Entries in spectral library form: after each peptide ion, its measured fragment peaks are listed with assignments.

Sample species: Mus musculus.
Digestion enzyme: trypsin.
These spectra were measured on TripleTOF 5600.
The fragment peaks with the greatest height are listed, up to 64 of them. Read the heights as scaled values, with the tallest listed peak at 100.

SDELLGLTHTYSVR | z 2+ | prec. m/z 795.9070
<pre>
  110.075|23
  120.087|22
  136.073|14 "immonium Y"
  147.111|14
  175.077|16
  175.122|16 "y1"
  195.099|15
  203.066|46 "b2"
  203.077|24
  225.129|14
  239.120|20
  243.135|18
  244.156|14
  245.080|22
  272.164|20
  300.165|17
  314.106|23
  318.127|35
  332.115|65 "b3"
  340.167|22
  352.179|14
  353.174|18
  361.228|14
  367.085|17
  373.212|19
  381.190|15
  427.184|22 "b4-H2O"
  445.191|41 "b4"
  468.231|14
  483.241|16
  492.224|16
  494.315|15
  509.230|16
  524.283|22 "y4"
  546.251|14
  551.260|15
  568.141|16
  569.131|19
  597.296|21 "b6-H2O"
  625.322|16 "y5"
  625.348|22
  665.340|33
  711.341|16
  732.331|16
  762.384|33 "y6"
  762.406|27
  778.421|14
  779.413|23
  789.363|14
  859.432|16
  863.440|41 "y7"
  863.462|24
  892.460|17
  976.519|25 "y8"
  1015.495|14
  1016.516|16 "y9-NH3"
  1033.512|32
  1033.541|100 "y9"
  1033.577|32
  1038.568|17
  1146.574|19
  1146.614|49 "y10"
  1146.658|33
  1428.685|15
</pre>
Certainty: 99%

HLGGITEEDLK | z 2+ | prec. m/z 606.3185
<pre>
  110.072|31 "immonium H"
  120.079|31
  120.087|22
  121.086|12
  129.102|33 "y1-H2O"
  130.089|18
  136.076|100
  147.110|16 "y1"
  171.145|11
  200.148|11
  201.129|15
  215.138|15
  223.144|13
  223.155|42 "a2"
  228.130|11
  231.088|11
  244.148|12
  251.150|29 "b2"
  260.194|22 "y2"
  262.068|13
  275.104|36
  279.101|37
  283.136|67
  283.147|82
  283.166|13
  296.120|31
  296.140|24
  298.142|12
  303.097|9
  311.139|60
  319.114|9
  327.126|9
  332.193|10
  346.217|11
  347.222|11
  357.177|9
  365.195|16 "b4"
  408.268|11
  462.228|15
  475.161|10 "internal-TEED"
  478.273|18 "b5"
  504.267|12 "y4"
  516.250|10
  552.283|8
  578.278|9
  587.283|11
  598.393|9
  617.361|9
  633.315|11 "y5"
  679.337|13
  691.343|9
  697.393|9
  734.362|9 "y6"
  819.430|13
  875.467|11
  885.465|10
  946.461|9
  952.395|13
  952.431|11 "b9"
  952.451|14
  961.477|25 "y9"
  988.420|18
  1074.558|20 "y10"
  1083.574|9
</pre>
Certainty: 99%